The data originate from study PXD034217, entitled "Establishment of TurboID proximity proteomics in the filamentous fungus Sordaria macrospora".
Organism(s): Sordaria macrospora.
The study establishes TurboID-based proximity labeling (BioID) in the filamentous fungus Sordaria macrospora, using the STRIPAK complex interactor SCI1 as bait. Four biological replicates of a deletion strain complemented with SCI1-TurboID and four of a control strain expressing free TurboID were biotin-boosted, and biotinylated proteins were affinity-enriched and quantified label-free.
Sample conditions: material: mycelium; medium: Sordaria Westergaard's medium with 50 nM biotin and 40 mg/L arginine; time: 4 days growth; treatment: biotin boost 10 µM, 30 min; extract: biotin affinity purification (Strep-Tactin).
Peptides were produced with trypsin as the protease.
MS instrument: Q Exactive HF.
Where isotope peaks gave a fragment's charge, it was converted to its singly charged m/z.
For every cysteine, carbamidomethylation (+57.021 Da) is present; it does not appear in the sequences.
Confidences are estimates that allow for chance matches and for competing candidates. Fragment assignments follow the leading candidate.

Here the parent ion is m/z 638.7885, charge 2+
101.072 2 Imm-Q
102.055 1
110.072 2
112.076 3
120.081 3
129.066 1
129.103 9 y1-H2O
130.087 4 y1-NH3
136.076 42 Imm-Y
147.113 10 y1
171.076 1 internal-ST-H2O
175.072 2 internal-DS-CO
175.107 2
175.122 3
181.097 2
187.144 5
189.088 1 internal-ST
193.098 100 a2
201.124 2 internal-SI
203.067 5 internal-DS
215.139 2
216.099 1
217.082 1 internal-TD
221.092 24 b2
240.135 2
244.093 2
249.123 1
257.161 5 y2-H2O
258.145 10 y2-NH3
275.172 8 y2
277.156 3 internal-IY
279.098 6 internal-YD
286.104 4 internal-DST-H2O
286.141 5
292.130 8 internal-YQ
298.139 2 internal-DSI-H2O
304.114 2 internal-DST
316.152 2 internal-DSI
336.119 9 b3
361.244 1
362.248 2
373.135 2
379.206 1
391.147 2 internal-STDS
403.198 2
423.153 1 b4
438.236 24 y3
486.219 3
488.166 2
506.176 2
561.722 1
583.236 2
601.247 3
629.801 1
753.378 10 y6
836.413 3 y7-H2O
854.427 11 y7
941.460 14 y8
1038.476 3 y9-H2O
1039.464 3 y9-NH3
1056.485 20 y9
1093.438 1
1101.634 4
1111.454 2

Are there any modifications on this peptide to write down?
Nope.

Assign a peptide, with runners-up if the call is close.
{"GYDSTDSIYQK": "99%"}

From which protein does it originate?
BPL/LPL catalytic domain-containing protein (SMACR_00725, A0A8S9A2F1), residues 505 to 515.

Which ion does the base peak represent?
What appears at m/z 193.098 is a2, namely the first 2 residues (GY), charge 1+, minus CO.

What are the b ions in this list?
b2, b3 and b4.